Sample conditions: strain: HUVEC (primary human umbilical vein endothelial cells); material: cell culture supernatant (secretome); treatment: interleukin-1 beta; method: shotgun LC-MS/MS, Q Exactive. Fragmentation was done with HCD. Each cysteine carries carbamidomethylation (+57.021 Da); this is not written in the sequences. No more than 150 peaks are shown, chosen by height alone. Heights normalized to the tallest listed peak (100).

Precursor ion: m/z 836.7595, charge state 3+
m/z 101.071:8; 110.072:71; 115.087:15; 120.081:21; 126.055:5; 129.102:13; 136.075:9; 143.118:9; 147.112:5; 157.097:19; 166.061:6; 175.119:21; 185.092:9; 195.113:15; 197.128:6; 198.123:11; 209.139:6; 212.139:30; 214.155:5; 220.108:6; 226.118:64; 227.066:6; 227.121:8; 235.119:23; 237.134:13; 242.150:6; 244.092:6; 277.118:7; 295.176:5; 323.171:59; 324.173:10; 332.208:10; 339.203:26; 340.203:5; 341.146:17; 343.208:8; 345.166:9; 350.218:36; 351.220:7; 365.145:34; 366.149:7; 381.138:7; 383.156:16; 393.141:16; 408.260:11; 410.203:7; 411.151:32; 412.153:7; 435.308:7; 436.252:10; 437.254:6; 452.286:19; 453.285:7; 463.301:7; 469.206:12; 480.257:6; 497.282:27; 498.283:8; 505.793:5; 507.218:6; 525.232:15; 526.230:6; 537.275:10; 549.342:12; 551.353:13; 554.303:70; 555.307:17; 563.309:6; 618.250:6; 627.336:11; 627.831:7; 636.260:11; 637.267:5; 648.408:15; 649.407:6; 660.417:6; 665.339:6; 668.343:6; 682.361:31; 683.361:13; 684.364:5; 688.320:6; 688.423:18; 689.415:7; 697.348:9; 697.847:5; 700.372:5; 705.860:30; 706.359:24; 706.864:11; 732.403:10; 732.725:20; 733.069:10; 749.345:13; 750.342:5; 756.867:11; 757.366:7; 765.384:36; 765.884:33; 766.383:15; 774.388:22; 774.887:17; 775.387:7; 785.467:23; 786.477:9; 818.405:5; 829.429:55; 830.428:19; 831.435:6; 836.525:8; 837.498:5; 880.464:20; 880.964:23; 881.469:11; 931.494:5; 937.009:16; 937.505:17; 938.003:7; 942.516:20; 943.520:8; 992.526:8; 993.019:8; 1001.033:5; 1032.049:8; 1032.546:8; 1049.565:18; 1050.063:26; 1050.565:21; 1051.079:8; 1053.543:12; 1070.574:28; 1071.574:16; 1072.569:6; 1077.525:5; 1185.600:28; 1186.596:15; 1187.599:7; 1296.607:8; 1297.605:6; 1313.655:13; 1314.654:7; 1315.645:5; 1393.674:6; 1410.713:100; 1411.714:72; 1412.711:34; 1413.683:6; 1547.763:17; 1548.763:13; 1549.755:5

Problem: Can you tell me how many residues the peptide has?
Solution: 23 residues long.

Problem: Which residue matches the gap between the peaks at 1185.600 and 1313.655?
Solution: Delta = 128.055; match: glutamine (Q) (residue mass 128.059).

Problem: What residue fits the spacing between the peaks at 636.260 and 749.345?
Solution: A gap of 113.085 fits leucine or isoleucine (L/I), residue mass 113.084.

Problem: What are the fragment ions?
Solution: 175.12 [y1], 343.21 [y3], 497.28 [y5], 554.30 [y6], 682.36 [y7], 829.43 [y8], 942.52 [y9], 1070.57 [y10], 1185.60 [y11], 1313.66 [y12], 1410.71 [y13], 705.86 [y13^2], 1547.76 [y14], 774.39 [y14^2], 880.46 [y16^2], 937.01 [y17^2], 1001.03 [y18^2], 1049.57 [y19^2], 227.07 [b2], 411.15 [b4], 636.26 [b6], 749.35 [b7], 480.26 [y5-17], 537.28 [y6-17], 665.34 [y7-17], 1053.54 [y10-17], 1393.67 [y13-17], 697.35 [y13-17^2], 765.38 [y14-18^2], 992.53 [y18-17^2], 393.14 [b4-18], 618.25 [b6-18], 383.16 [a4], 157.10 [internal SP-28], 185.09 [internal SP], 195.11 [internal PP], 198.12 [internal PQ-28], 209.14 [internal VH-28], 214.16 [internal QI-28], 226.12 [internal PQ], 235.12 [internal HP], 237.13 [internal VH], 242.15 [internal QI], 244.09 [internal QD], 323.17 [internal PPQ], 339.20 [internal PQI], 341.15 [internal PQD], 350.22 [internal LVH], 410.20 [internal SPPQ], 436.25 [internal PPQI], 452.29 [internal PQIL], 463.30 [internal ILVH], 469.21 [internal PQDQ], 549.34 [internal PPQIL], 551.35 [internal PQILV], 648.41 [internal PPQILV], 101.07 [immonium Q], 110.07 [immonium H], 120.08 [immonium F], 227.12 [internal PQ isotope], 324.17 [internal PPQ isotope], 340.20 [internal PQI isotope], 351.22 [internal LVH isotope], 412.15 [b4 isotope], 437.25 [internal PPQI isotope], 453.29 [internal PQIL isotope], 498.28 [y5 isotope], 555.31 [y6 isotope], 637.27 [b6 isotope], 649.41 [internal PPQILV isotope], 683.36 [y7 isotope], 684.36 [y7 2nd isotope], 697.85 [y13-17^2 isotope], 706.36 [y13^2 isotope], 706.86 [y13^2 2nd isotope], 750.34 [b7 isotope], 765.88 [y14-18^2 isotope], 766.38 [y14-18^2 2nd isotope], 774.89 [y14^2 isotope], 775.39 [y14^2 2nd isotope], 830.43 [y8 isotope], 831.44 [y8 2nd isotope], 880.96 [y16^2 isotope], 881.47 [y16^2 2nd isotope], 937.51 [y17^2 isotope], 938.00 [y17^2 2nd isotope], 943.52 [y9 isotope], 993.02 [y18-17^2 isotope], 1050.06 [y19^2 isotope], 1050.57 [y19^2 2nd isotope], 1071.57 [y10 isotope], 1072.57 [y10 2nd isotope], 1186.60 [y11 isotope], 1187.60 [y11 2nd isotope], 1314.65 [y12 isotope], 1411.71 [y13 isotope], 1412.71 [y13 2nd isotope], 1548.76 [y14 isotope], 1549.76 [y14 2nd isotope]

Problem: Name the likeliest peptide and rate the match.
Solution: (pyro)-QDSPPQILVHPQDQLFQGPGPAR
Conf.: near certain

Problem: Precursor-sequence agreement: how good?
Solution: Calc. m/z 836.7592, error +0.4 ppm.

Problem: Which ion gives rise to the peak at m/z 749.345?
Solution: The ion at m/z 749.345 is b7, corresponding to the first 7 residues (QDSPPQI), charge 1+.

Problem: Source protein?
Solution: Roundabout homolog 4 (ROBO4, Q8WZ75), residues 28 to 50.